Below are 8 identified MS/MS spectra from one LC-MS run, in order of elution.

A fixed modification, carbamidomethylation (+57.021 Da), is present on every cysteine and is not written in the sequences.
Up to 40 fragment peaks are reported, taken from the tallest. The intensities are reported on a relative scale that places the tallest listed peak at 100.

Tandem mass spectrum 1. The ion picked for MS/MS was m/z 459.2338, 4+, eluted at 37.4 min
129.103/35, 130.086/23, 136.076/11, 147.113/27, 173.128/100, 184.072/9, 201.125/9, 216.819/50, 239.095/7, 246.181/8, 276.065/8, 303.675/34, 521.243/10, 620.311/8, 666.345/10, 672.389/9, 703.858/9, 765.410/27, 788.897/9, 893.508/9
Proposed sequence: TVNNPDYHKVYDQIK
Confidence: 0.90
Mods: none
Formula: C82H124N22O26
Theoretical neutral mass: 1832.9057 Da
Cleavages seen: 5 of 14
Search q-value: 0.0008
Fragment ions:
y1-H2O 129.103
y1-NH3 130.086
Imm-Y 136.076
y1 147.113
a2 173.128
b2 201.125
y5 666.345
y6 765.410
y7 893.508

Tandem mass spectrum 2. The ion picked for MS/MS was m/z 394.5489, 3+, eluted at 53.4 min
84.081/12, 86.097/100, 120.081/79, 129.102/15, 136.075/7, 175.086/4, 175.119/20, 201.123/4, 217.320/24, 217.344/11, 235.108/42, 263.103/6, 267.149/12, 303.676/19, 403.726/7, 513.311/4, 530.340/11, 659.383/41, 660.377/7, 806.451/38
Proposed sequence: IDFFEQVKR
Confidence: 0.99
Mods: none
Formula: C55H84N14O15
Theoretical neutral mass: 1180.6241 Da
Cleavages seen: 4 of 8
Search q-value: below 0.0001
Fragment ions:
Imm-K-NH3 84.081
Imm-L/I 86.097
Imm-F 120.081
y1 175.119
a2 201.123
int DF-CO 235.108
int DF 263.103
y6++ 403.726
y4-NH3 513.311
y4 530.340
y5 659.383
y6 806.451

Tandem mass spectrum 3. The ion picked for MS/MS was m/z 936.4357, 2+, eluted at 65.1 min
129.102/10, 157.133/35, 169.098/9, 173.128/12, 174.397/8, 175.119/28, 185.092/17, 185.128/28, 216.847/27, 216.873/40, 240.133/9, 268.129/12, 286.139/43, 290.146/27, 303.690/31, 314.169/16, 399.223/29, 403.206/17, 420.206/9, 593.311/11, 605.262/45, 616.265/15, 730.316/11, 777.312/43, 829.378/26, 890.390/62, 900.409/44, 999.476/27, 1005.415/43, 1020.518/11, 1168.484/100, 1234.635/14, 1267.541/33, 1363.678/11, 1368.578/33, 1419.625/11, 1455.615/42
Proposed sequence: TTTLSTVYDLGDSDNNR
Confidence: 0.99
Mods: none
Formula: C76H122N22O33
Theoretical neutral mass: 1870.8545 Da
Cleavages seen: 10 of 16
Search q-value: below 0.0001
Fragment ions:
y1 175.119
b2-H2O 185.092
b3-H2O 286.139
b4-H2O 399.223
y3 403.206
y5 605.262
y7 777.312
y8 890.390
y9 1005.415
y10 1168.484
y11 1267.541
y12 1368.578
y13 1455.615

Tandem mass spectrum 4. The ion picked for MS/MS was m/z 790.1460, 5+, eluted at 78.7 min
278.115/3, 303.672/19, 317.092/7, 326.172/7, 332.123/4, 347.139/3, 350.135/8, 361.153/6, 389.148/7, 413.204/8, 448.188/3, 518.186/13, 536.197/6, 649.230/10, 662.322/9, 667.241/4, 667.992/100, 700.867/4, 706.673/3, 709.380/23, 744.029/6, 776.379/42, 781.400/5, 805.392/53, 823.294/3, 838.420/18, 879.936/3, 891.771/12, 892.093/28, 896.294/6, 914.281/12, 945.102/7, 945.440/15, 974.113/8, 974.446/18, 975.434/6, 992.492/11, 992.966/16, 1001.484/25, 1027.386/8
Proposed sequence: EGYGEMSCISCCVSPLDPENEDRRHNLQYFGAR
Confidence: 0.90
Mods: only the fixed ones
Formula: C163H248N50O57S4
Theoretical neutral mass: 3945.6927 Da
Cleavages seen: 11 of 32
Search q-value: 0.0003
Fragment ions:
int GYG 278.115
int PLD 326.172
b3-H2O 332.123
int CVS 347.139
b3 350.135
int SCI 361.153
b4-H2O 389.148
int SPLD 413.204
int SCIS 448.188
b5-H2O 518.186
b5 536.197
b6-H2O 649.230
b6 667.241
y16+++ 667.992
y11-NH3++ 700.867
y11++ 709.380
y18+++ 744.029
y19+++ 776.379
y20+++ 805.392
y21+++ 838.420
b8-H2O 896.294
y23+++ 945.102
y23+++ M+1 945.440
y24+++ 974.113
y24+++ M+1 974.446
y16-NH3++ 992.966
y16++ 1001.484
b9 1027.386

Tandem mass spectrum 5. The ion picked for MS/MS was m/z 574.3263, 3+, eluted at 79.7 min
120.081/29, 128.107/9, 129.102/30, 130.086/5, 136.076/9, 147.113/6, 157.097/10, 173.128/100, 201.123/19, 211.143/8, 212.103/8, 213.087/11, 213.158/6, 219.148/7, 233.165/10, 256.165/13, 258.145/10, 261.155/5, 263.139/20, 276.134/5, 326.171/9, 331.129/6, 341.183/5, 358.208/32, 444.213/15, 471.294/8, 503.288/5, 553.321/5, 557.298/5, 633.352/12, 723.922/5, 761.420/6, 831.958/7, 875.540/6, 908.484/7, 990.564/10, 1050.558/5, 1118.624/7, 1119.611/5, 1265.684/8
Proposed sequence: SIGVVFQDYKLLPNK
Confidence: 0.99
Mods: none
Formula: C81H129N19O22
Theoretical neutral mass: 1719.9560 Da
Cleavages seen: 10 of 14
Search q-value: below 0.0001
Fragment ions:
Imm-F 120.081
y1-H2O 129.102
y1-NH3 130.086
Imm-Y 136.076
y1 147.113
int GV 157.097
a2 173.128
b2 201.123
int LP 211.143
int PN 212.103
int GVV 256.165
b3 258.145
y2 261.155
int FQ 276.134
y3-NH3 341.183
y3 358.208
y4 471.294
y10++ 633.352
y7 875.540
y8 990.564
y9 1118.624
y10 1265.684

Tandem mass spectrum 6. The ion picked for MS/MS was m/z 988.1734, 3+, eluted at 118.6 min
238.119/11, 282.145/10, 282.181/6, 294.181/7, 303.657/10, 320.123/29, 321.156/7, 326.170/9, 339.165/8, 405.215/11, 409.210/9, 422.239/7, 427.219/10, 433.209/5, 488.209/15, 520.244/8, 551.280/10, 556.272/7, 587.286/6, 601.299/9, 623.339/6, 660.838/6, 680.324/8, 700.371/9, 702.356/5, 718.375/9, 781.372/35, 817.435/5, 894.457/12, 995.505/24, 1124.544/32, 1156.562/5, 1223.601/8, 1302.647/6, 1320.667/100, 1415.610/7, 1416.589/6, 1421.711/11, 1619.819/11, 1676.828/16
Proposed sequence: FGDLSVVVNNAGLGPTTPVETITEEQFK
Confidence: 0.99
Mods: none
Formula: C132H208N32O45
Theoretical neutral mass: 2961.4971 Da
Cleavages seen: 18 of 27
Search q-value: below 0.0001
Fragment ions:
y2 294.181
b3 320.123
int PVE 326.170
y3-NH3 405.215
y3 422.239
int TPVE 427.219
b4 433.209
b5 520.244
y4 551.280
b6-H2O 601.299
y11++ 660.838
y5 680.324
b7-H2O 700.371
y12-H2O++ 702.356
b7 718.375
y6 781.372
b8 817.435
y7 894.457
y8 995.505
y9 1124.544
b12-NH3 1156.562
y10 1223.601
y11-H2O 1302.647
y11 1320.667
y12 1421.711
y14 1619.819
y15 1676.828

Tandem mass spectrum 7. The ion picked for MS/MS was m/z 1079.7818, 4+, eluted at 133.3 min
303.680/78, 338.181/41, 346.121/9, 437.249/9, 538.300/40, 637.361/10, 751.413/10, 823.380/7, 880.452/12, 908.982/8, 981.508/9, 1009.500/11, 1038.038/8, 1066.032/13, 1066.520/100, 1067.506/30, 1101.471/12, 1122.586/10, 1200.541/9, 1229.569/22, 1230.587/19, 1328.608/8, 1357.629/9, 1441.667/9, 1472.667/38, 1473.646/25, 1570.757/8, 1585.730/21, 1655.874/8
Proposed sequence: MDYKDVATVIFSHPVIGSIGLSEEAALDQYGEENVTVYR
Confidence: 0.90
Mods: none
Formula: C192H295N47O64S
Theoretical neutral mass: 4315.0995 Da
Cleavages seen: 16 of 38
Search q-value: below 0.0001
Fragment ions:
y2 338.181
int SEE 346.121
y3 437.249
y4 538.300
y5 637.361
y6 751.413
b7 823.380
y7 880.452
b16++ 908.982
y8 1009.500
b20++ 1066.032
y9 1066.520
b21++ 1122.586
y10 1229.569
y11 1357.629
y12 1472.667
y13 1585.730

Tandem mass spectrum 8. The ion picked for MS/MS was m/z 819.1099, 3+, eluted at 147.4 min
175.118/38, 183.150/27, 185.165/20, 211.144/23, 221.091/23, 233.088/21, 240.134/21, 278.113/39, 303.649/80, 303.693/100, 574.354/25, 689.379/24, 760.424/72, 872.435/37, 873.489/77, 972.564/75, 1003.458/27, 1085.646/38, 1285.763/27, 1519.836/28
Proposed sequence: YGGFDSPIVAYSILVIADIEKGK
Confidence: 0.90
Mods: none
Formula: C115H179N25O34
Theoretical neutral mass: 2454.3046 Da
Cleavages seen: 9 of 22
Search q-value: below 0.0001
Fragment ions:
int PI-CO 183.150
int PI 211.144
b2 221.091
b3 278.113
y5 574.354
y6 689.379
y7 760.424
y8 873.489
y9 972.564
y10 1085.646
y12 1285.763

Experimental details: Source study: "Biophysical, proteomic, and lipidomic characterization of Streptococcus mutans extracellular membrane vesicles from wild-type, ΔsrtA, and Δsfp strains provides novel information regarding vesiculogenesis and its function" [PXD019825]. The sample derives from Streptococcus mutans serotype C. Peptides were generated by digestion with trypsin. The mass spectrometer used for acquisition was Q Exactive HF.